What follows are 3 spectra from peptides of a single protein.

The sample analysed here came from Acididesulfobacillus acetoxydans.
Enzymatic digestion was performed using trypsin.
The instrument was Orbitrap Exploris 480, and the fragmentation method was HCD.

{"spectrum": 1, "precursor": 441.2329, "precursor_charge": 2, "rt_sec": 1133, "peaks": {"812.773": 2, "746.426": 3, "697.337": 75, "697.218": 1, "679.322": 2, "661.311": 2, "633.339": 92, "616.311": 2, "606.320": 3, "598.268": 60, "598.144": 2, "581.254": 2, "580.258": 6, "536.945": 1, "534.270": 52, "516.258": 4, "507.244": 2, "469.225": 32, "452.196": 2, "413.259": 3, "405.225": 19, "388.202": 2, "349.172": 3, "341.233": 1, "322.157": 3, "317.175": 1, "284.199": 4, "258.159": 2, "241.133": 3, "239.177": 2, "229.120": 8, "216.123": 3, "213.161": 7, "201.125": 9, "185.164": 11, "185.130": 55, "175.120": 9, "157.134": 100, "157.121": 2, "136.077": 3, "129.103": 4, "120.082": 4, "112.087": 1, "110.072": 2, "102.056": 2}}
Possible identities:
1. ALVEFM[Oxidation]R, 0.99
Assigned peaks:
ion	m/z
y1	175.12
y2	322.16
y3	469.23
y4	598.27
y5	697.34
y5++	349.17
b2	185.13
b3	284.20
y2-CH4SO	258.16
y3-CH4SO	405.23
y3-NH3	452.20
y4-CH4SO	534.27
y4-H2O	580.26
y5-CH4SO	633.34
y5-H2O	679.32
y5-CH4SO++	317.18
y6-CH4SO	746.43
a2	157.13
VE-CO internal	201.13
LV internal	213.16
VE internal	229.12
Imm-E	102.06
Imm-R-NH3	112.09
Imm-F	120.08

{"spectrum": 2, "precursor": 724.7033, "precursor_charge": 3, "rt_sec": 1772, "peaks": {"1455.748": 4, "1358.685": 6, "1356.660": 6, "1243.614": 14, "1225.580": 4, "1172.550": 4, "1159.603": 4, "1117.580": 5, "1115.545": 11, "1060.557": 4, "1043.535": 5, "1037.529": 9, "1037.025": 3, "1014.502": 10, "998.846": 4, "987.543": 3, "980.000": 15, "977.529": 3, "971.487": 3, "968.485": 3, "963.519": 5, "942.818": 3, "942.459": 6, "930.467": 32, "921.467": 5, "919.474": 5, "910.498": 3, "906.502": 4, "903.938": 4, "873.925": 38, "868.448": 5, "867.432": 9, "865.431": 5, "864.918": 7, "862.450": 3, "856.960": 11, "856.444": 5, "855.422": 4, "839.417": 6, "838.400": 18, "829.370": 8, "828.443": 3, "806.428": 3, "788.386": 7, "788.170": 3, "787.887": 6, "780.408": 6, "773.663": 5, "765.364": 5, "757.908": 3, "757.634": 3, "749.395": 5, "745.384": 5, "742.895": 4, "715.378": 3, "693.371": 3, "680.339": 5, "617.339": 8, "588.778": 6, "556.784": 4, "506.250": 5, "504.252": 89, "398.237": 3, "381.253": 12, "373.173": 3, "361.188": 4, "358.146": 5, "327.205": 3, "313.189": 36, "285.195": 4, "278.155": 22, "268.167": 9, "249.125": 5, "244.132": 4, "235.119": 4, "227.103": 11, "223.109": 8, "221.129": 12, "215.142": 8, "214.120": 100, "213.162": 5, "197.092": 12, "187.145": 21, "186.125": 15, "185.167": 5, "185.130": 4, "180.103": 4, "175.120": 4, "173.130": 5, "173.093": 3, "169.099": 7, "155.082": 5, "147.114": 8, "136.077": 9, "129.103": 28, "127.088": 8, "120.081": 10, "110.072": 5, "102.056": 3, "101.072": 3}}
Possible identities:
1. VNVIATSEDKTFSYIPEMK, 0.99
Assigned peaks:
ion	m/z
y1	147.11
y2	278.16
y4	504.25
y5	617.34
y6	780.41
y7	867.43
y8	1014.50
y9	1115.55
y11	1358.69
y13++	787.89
y14++	838.40
y15++	873.93
y16++	930.47
y17++	980.00
y18++	1037.03
b2	214.12
b3	313.19
y1-H2O	129.10
y15-H2O++	864.92
y16-H2O++	921.47
y17-NH3++	971.49
b2-NH3	197.09
a2	186.13
a3	285.20
AT-H2O internal	155.08
AT internal	173.09
IA internal	185.13
VI-CO internal	185.17
VI internal	213.16
TF-CO internal	221.13
PE internal	227.10
DK internal	244.13
TF internal	249.13
NVI internal	327.21
PEM internal	358.15
EDK internal	373.17
Imm-E	102.06
Imm-F	120.08
Imm-Y	136.08
y13++ 13C	788.39

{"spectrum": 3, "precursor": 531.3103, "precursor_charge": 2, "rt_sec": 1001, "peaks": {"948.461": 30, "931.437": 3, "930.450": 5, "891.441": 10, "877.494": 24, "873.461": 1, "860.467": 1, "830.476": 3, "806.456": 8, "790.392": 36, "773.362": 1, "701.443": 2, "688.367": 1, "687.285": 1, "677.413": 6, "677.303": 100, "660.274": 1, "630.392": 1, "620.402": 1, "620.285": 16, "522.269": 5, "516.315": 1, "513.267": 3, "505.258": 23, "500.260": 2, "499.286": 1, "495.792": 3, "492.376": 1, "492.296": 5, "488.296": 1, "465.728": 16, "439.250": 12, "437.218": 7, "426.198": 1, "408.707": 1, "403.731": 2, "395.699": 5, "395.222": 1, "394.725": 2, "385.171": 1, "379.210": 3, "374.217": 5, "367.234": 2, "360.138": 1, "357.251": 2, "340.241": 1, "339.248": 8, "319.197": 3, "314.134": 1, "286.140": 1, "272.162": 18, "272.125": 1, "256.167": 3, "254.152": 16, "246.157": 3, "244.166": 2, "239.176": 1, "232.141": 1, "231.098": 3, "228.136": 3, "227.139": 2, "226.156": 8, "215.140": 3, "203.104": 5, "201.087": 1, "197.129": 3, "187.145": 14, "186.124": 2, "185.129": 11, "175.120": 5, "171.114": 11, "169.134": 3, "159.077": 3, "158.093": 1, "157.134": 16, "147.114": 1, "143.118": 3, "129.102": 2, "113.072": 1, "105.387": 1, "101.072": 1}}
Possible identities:
1. AIAEGKLFGR, 0.99
Assigned peaks:
ion	m/z
y1	175.12
y2	232.14
y3	379.21
y4	492.30
y6	677.41
y7	806.46
y7++	403.73
y8	877.49
y8++	439.25
y9++	495.79
b2	185.13
b3	256.17
b8	830.48
y1-NH3	158.09
y7-H2O++	394.73
y7-NH3++	395.22
y8-NH3	860.47
a2	157.13
Probably mixed in: LGTLGDMQAR/2 at m/z 531.28, with b2 171.11, y2 246.16, b3 272.16, y3 374.22, y4 505.26, y5 620.29, y6 677.30, y7 790.39, y8 891.44, y9 948.46

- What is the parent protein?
  Phosphoserine aminotransferase (serC, A0A8S0XUR1).

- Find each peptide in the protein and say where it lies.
  AIAEGKLFGR (102-111), VNVIATSEDKTFSYIPEMK (112-130), ALVEFMR (344-350).

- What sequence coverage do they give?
  36/359 residues (10%).